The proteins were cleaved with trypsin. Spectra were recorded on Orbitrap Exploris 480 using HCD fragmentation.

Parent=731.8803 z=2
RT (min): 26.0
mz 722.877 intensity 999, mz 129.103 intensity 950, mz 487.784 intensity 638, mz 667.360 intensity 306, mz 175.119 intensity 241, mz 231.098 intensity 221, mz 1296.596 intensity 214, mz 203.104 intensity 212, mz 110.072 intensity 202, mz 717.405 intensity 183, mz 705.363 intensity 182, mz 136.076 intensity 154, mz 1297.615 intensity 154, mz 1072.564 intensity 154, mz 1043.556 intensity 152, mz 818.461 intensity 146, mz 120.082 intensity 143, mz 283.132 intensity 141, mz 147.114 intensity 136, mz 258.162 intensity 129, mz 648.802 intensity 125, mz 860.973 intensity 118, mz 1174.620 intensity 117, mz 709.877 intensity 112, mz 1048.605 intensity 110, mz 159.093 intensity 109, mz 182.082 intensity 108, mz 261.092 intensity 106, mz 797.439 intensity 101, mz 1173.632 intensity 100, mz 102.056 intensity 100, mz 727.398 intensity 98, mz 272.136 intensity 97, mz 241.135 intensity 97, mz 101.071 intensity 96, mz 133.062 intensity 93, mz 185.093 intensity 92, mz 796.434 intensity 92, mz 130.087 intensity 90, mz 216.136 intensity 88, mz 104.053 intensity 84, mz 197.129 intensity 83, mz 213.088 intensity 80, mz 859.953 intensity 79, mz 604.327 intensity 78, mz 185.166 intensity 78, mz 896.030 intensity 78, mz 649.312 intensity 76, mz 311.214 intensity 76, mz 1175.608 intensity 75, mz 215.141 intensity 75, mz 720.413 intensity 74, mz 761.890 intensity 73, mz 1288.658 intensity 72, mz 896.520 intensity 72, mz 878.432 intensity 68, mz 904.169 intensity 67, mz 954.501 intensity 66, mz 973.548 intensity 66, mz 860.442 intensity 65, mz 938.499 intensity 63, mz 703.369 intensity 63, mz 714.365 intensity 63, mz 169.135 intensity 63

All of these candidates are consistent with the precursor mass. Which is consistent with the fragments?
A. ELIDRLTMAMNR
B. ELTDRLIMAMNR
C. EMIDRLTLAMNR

C = EMIDRLTLAMNR.

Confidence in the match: 99%
Peak assignments: a1 = 102.056; immonium M = 104.053; y1 = 175.119; b2 = 261.092; y2-NH3 = 272.136; y8 2+ = 487.784; y5 = 604.327; y11 2+ = 667.360; y6 = 705.363; parent-H2O 2+ = 722.877; y7 = 818.461; b8-H2O = 954.501; b9 = 1043.556; y9-NH3 = 1072.564; b11 = 1288.658